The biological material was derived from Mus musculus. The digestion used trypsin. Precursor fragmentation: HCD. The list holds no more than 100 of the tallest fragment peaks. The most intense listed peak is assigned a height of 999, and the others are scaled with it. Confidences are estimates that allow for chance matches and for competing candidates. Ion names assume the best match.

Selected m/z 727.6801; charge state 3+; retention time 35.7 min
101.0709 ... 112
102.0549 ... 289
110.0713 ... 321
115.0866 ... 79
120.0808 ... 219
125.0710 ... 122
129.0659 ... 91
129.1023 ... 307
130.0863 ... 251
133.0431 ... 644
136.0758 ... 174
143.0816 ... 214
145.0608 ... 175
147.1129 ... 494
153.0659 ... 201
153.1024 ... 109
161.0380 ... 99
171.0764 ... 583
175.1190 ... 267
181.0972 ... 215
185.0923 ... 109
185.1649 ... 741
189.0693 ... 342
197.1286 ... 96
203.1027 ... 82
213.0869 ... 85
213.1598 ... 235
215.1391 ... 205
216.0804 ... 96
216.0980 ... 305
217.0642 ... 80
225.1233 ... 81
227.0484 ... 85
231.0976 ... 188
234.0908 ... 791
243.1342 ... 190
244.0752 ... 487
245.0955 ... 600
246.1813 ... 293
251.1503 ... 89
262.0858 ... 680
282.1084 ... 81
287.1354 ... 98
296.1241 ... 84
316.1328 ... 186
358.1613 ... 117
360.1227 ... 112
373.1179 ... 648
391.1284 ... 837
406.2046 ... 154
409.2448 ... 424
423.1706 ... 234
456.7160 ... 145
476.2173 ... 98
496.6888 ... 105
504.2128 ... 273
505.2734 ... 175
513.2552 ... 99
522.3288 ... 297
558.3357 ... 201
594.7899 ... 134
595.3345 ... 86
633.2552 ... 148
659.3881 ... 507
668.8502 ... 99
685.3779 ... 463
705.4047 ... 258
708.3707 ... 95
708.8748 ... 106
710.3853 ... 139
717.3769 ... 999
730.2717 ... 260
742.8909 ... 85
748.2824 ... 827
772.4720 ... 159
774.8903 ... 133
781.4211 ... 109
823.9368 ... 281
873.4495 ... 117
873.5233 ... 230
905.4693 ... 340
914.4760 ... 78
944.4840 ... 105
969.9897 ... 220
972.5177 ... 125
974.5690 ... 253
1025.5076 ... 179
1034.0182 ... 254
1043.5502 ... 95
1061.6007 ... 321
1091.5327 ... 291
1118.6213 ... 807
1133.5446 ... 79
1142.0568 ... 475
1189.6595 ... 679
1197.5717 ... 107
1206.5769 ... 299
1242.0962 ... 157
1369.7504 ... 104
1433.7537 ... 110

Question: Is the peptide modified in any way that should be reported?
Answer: Yes, the peptide carries carbamidomethylation on C1 and oxidation on M8.

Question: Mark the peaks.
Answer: int(AG-CO) 101.0709 | E immonium 102.0549 | H immonium 110.0713 | int(AG) 129.0659 | y1-H2O 129.1023 | y1-NH3 130.0863 | a1 133.0431 | Y immonium 136.0758 | int(GS) 145.0608 | y1 147.1129 | int(DP-CO) 185.0923 | int(TI-H2O) 197.1286 | int(TT) 203.1027 | int(DP) 213.0869 | int(TI) 215.1391 | int(AGS) 216.0980 | int(EL-H2O) 225.1233 | int(TE) 231.0976 | a2 234.0908 | int(EL) 243.1342 | b2-H2O 244.0752 | int(PM(ox)) 245.0955 | y2 246.1813 | int(IH) 251.1503 | b2 262.0858 | int(PM(ox)A) 316.1328 | int(LED) 358.1613 | int(DPM(ox)) 360.1227 | b3-H2O 373.1179 | b3 391.1284 | y3 409.2448 | a4 476.2173 | b4 504.2128 | y4 522.3288 | y11++ 595.3345 | b5 633.2552 | y5 659.3881 | y12++ 668.8502 | y13-CH4SO++ 685.3779 | y13-H2O++ 708.3707 | y13-H2O++ isotope 708.8748 | y13++ 717.3769 | b6-H2O 730.2717 | y14-CH4SO++ 742.8909 | b6 748.2824 | y6 772.4720 | y14++ 774.8903 | y7 873.5233 | y8 974.5690 | y9 1061.6007 | y10 1118.6213 | y11 1189.6595 | y13-CH4SO 1369.7504 | y13 1433.7537

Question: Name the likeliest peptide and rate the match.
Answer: C(cam)TELEDPM(ox)AGSTTIHLYVK
Est. probability: 99%

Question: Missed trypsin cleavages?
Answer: It has none.

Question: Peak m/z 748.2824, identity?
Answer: m/z 748.2824 is b6: the first 6 residues (CTELED), charge 1+.